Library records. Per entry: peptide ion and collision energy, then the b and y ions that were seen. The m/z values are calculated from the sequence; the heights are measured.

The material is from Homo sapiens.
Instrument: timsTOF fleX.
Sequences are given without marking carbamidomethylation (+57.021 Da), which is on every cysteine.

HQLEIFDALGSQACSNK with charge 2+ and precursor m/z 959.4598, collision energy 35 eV
379.209(653) <b3>
508.251(133) <b4>
621.336(599) <b5>
768.404(453) <b6>
851.368(999) <y8>
883.431(386) <b7>
964.452(639) <y9>
1035.489(719) <y10>
1067.552(546) <b9>
1124.573(879) <b10>

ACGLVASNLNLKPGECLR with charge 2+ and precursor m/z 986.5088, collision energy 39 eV
402.181(690) <b4>
448.234(226) <y3>
501.249(690) <b5>
731.350(999) <y6>
773.361(333) <b8>
859.445(654) <y7>
886.445(297) <b9>
972.530(404) <y8>
1086.572(119) <y9>
1113.572(476) <b11>

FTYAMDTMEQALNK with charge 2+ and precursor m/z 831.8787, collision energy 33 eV
249.123(222) <b2>
261.156(305) <y2>
374.240(385) <y3>
412.187(250) <b3>
445.277(260) <y4>
483.224(395) <b4>
573.336(35) <y5>
614.264(183) <b5>
702.378(347) <y6>
729.291(190) <b6>
830.339(167) <b7>
833.419(999) <y7>
934.466(135) <y8>
961.379(67) <b8>
1049.493(283) <y9>
1090.422(167) <b9>
1180.534(141) <y10>
1218.481(61) <b10>
1251.571(151) <y11>
1289.518(77) <b11>
1402.602(29) <b12>
1414.634(80) <y12>